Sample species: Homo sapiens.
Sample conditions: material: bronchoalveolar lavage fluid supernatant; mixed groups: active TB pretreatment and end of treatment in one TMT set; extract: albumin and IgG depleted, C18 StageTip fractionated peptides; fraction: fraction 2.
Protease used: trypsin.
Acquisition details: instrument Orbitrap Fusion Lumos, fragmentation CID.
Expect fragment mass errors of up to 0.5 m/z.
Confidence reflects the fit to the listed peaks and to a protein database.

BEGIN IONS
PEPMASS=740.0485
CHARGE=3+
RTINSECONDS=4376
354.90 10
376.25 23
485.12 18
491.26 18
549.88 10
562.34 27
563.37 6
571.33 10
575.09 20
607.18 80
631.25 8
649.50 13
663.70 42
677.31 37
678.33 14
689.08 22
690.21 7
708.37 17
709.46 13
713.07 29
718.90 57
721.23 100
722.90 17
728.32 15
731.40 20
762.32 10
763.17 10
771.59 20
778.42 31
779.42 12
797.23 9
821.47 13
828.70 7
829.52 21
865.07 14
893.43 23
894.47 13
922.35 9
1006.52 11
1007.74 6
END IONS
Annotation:
354.90 → b4 2+
376.25 → y1
491.26 → y2
562.34 → y3
563.37 → y3 iso1
571.33 → b3
607.18 → b8 2+
663.70 → b9 2+
677.31 → y4
678.33 → y4 iso1
708.37 → b4
721.23 → b10 2+
762.32 → b11-H2O 2+
771.59 → b11 2+
778.42 → y5
779.42 → y5 iso1
821.47 → b5
828.70 → b12 2+
893.43 → y6
894.47 → y6 iso1
1006.52 → y7
Call: (+229.16)-VIEHIM(+15.99)EDLDTN(+0.98)ADK(+229.16), firm
PTMs: a TMT 6/10/11-plex tag on the N-terminus, oxidation on M6, deamidation on N12 and a TMT 6/10/11-plex tag on K15
Elemental formula: C89[13C]8H158N20[15N]2O34S
Theoretical neutral mass: 2217.1241 Da
Cleavages seen: 10 of 14
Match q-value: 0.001
Taxon: Homo sapiens